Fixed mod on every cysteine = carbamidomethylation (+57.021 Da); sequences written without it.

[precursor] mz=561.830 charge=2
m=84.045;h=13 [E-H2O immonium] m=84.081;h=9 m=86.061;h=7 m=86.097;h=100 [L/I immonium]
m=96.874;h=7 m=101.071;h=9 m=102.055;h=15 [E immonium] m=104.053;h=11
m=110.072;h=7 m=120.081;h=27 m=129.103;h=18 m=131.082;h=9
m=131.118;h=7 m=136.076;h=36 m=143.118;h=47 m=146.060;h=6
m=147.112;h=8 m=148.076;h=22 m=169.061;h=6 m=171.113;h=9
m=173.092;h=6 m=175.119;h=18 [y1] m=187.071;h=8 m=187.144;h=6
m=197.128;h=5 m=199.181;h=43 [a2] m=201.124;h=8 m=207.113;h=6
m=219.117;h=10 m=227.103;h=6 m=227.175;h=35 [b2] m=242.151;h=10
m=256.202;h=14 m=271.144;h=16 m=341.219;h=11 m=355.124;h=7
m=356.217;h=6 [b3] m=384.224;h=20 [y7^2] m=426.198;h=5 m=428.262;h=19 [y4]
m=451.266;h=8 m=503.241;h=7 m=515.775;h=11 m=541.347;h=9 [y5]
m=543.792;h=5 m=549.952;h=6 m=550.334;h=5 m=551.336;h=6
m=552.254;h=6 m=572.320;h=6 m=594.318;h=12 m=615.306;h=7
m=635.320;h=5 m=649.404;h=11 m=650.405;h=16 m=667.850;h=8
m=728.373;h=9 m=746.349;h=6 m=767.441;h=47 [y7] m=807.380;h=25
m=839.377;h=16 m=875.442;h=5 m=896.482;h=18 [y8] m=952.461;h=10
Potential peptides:
1) LLEPEIGPVR [very strong]
Mods: none
Formula: C51H87N13O15
Monoisotopic mass: 1121.6445 Da
Explained intensity: 38%
Cleavages seen: 5 of 9
Precursor neutral mass: 1121.645 Da

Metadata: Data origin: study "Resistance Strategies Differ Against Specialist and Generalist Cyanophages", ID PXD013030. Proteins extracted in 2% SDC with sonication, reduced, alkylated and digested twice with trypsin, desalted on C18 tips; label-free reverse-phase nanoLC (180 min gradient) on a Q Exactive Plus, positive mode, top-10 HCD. Conditions of this sample: organism: Synechococcus; treatment: cyanophage infection. The protein sample was treated with trypsin for digestion. The fragments were produced by HCD.